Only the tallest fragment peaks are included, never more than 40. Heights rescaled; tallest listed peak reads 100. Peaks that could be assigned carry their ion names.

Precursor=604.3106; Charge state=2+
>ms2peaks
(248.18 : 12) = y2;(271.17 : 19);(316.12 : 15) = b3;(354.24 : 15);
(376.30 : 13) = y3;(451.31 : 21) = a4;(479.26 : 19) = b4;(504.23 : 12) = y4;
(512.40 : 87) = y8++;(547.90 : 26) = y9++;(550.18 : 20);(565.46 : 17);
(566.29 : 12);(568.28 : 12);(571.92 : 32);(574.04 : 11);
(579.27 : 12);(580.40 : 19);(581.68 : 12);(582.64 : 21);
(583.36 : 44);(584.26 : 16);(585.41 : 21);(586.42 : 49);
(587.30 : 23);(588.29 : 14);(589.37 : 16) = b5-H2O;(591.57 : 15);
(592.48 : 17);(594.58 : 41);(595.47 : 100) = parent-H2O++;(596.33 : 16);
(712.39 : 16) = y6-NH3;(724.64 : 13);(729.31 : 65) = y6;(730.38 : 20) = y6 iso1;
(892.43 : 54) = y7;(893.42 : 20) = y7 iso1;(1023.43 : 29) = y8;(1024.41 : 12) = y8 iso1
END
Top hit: IAMYQPQQTK [99%]
Modified residues: none
Molecular formula: C53H86N14O16S
Precursor error: -0.0 ppm
Share of listed intensity explained: 53%
Precursor neutral mass: 1206.607 Da

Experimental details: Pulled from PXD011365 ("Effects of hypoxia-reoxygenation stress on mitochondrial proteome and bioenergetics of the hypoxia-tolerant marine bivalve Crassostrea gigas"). Biological source: Magallana gigas. Sample conditions: material: gill mitochondria; extract: phosphoprotein-enriched mitochondrial proteins. Protein cleavage by trypsin. Low-resolution MS/MS; allow 0.5 m/z on fragment masses.